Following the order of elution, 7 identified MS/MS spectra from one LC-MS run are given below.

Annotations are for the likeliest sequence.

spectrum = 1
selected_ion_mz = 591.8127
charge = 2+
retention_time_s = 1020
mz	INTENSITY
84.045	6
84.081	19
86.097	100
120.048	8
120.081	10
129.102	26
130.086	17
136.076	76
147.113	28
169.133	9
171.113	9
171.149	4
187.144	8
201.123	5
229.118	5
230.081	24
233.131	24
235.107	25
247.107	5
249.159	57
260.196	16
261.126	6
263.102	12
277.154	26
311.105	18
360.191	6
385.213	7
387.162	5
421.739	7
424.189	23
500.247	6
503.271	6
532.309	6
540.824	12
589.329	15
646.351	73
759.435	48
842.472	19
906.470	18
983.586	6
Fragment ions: 147.113 y1, 260.196 y2, 532.309 y5, 589.329 y6, 646.351 y7, 759.435 y8, 906.470 y9, 277.154 b2, 424.189 b3, 129.102 y1-18, 130.086 y1-17, 842.472 y9-64, 360.191 b3-64, 249.159 a2, 171.113 int. IG, 233.131 int. M(+15.99)I-28, 261.126 int. M(+15.99)I, 311.105 int. YM(+15.99), 84.045 imm Q-17, 84.081 imm K-17, 86.097 imm L/I, 136.076 imm Y
Assignment: IYM(+15.99)IGGGSQLK
Match confidence: 99%
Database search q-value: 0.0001

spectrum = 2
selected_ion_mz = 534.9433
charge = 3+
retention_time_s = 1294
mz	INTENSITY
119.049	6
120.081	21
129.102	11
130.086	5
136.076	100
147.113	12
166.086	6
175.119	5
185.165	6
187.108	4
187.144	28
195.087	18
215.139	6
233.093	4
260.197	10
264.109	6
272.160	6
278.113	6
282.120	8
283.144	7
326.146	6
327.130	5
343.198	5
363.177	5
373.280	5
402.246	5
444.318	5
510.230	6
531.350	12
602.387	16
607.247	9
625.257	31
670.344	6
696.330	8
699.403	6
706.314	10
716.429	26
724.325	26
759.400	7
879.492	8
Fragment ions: 147.113 y1, 260.197 y2, 373.280 y3, 187.144 y3^2, 444.318 y4, 531.350 y5, 602.387 y6, 716.429 y7, 879.492 y8, 195.087 b2, 282.120 b3, 510.230 b5, 625.257 b6, 724.325 b7, 129.102 y1-18, 130.086 y1-17, 699.403 y7-17, 264.109 b3-18, 363.177 b4-18, 607.247 b6-18, 706.314 b7-18, 696.330 a7, 187.108 int. SV, 272.160 int. SAL, 278.113 int. YN, 343.198 int. ASAL, 136.076 imm Y
Assignment: GHSVEDVYNASALIK
Match confidence: 99%
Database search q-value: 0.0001

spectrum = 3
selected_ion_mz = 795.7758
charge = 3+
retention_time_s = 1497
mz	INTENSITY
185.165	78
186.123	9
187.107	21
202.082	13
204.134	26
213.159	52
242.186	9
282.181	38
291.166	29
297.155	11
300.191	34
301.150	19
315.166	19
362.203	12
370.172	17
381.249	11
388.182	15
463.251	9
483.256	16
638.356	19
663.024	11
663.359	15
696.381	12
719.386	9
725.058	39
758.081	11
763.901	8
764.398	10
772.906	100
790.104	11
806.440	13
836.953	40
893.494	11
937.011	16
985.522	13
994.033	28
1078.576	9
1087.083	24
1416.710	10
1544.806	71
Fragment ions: 204.134 y2, 291.166 y3, 362.203 y4, 463.251 y5, 806.440 y8, 638.356 y12^2, 1544.806 y15, 772.906 y15^2, 836.953 y16^2, 893.494 y17^2, 937.011 y18^2, 994.033 y19^2, 1087.083 y21^2, 725.058 y21^3, 758.081 y22^3, 213.159 b2, 300.191 b3, 186.123 y2-18, 187.107 y2-17, 763.901 y15-18^2, 764.398 y15-17^2, 985.522 y19-17^2, 1078.576 y21-17^2, 282.181 b3-18, 381.249 b4-18, 185.165 a2, 790.104 precursor-17^3, 202.082 int. NS, 242.186 int. LK, 297.155 int. NSL-18, 301.150 int. SVN, 315.166 int. NSL, 388.182 int. SVNS
Assignment: LVSVNSLKPGDELARPVFTASGK
Match confidence: 99%
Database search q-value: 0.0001

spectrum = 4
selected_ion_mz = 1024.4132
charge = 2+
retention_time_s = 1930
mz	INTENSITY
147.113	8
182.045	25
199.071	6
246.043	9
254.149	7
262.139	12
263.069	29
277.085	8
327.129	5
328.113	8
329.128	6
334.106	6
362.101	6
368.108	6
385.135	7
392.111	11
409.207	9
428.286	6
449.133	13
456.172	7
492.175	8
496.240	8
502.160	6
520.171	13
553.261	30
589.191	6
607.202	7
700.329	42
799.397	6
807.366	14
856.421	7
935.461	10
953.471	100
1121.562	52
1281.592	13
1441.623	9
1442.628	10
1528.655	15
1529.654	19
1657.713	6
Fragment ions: 147.113 y1, 262.139 y2, 409.207 y3, 496.240 y4, 553.261 y5, 700.329 y6, 799.397 y7, 856.421 y8, 953.471 y9, 1121.562 y11, 1281.592 y12, 1441.623 y13, 1528.655 y14, 263.069 b2, 392.111 b3, 449.133 b4, 520.171 b5, 607.202 b6, 935.461 y9-18, 199.071 b2-64, 328.113 b3-64, 385.135 b4-64, 456.172 b5-64, 502.160 b5-18, 589.191 b6-18, 492.175 a5, 254.149 int. PGV, 277.085 int. M(+15.99)E, 329.128 int. C(+57.02)PA, 334.106 int. M(+15.99)EG, 1442.628 y13 isotope, 1529.654 y14 isotope
Assignment: DM(+15.99)EGASC(+57.02)C(+57.02)PAPGVFGSFDK
Match confidence: 99%
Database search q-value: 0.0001

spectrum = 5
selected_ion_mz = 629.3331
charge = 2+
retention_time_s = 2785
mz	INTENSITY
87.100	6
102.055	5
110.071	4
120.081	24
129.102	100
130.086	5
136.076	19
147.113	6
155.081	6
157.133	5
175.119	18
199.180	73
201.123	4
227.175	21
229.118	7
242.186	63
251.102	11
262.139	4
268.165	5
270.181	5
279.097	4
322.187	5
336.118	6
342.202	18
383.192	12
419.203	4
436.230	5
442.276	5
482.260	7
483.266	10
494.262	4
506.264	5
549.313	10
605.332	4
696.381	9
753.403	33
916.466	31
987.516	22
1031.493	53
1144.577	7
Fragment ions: 175.119 y1, 322.187 y2, 436.230 y3, 549.313 y4, 696.381 y5, 753.403 y6, 916.466 y7, 1031.493 y8, 1144.577 y9, 227.175 b2, 342.202 b3, 419.203 y3-17, 199.180 a2, 201.123 int. LD-28, 229.118 int. LD, 251.102 int. DY-28, 279.097 int. DY, 336.118 int. DYG, 120.081 imm F, 136.076 imm Y
Assignment: LLDYGFLNFR
Match confidence: 99%
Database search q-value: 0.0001

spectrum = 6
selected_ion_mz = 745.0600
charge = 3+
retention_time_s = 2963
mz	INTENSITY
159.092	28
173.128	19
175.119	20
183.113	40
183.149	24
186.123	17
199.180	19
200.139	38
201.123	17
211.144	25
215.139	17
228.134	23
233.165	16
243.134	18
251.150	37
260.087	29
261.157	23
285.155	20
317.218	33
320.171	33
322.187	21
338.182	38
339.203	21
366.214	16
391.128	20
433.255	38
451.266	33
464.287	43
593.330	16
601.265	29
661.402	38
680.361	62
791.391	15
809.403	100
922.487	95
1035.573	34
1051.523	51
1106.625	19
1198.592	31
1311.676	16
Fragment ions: 317.218 y3, 464.287 y4, 593.330 y5, 680.361 y6, 809.403 y7, 922.487 y8, 1035.573 y9, 251.150 b2, 338.182 b3, 451.266 b4, 661.402 b6, 1051.523 b10, 1198.592 b11, 1311.676 b12, 791.391 y7-18, 320.171 b3-18, 433.255 b4-18, 173.128 int. SI-28, 183.113 int. SI-18, 183.149 int. IP-28, 201.123 int. SI, 211.144 int. IP, 215.139 int. IE-28, 243.134 int. IE, 260.087 int. SGD, 391.128 int. MSGD, 601.265 int. PIMSGD
Assignment: IHSIPIMSGDFLIESEFGIK
Match confidence: 99%
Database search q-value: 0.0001

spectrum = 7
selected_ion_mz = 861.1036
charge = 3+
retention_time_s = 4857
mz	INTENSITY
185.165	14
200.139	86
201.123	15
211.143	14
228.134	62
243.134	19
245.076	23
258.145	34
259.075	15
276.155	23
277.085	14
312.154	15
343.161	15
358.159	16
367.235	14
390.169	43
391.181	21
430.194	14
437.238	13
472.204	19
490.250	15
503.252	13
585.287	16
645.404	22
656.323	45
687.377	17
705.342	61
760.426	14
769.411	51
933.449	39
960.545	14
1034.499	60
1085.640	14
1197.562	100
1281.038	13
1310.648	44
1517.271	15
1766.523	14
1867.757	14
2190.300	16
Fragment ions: 276.155 y2, 391.181 y3, 490.250 y4, 705.342 y6, 933.449 y8, 1034.499 y9, 1197.562 y10, 1310.648 y11, 228.134 b2, 343.161 b3, 472.204 b4, 585.287 b5, 656.323 b6, 769.411 b7, 258.145 y2-18, 200.139 a2, 201.123 int. LS, 243.134 int. EI, 245.076 int. DE, 259.075 int. EM(+15.99)-18, 277.085 int. EM(+15.99), 358.159 int. LDE, 390.169 int. IEM(+15.99), 430.194 int. SQVD, 503.252 int. IIEM(+15.99)
Assignment: NLDEIAIIEM(+15.99)LIYTDLSQVDEK
Match confidence: 99%
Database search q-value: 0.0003

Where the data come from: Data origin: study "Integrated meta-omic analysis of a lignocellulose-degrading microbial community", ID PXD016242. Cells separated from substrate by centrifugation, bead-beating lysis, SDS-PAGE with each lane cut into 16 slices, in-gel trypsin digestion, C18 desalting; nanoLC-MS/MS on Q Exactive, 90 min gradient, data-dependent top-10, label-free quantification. Protease used: trypsin. Measured on Q Exactive (HCD).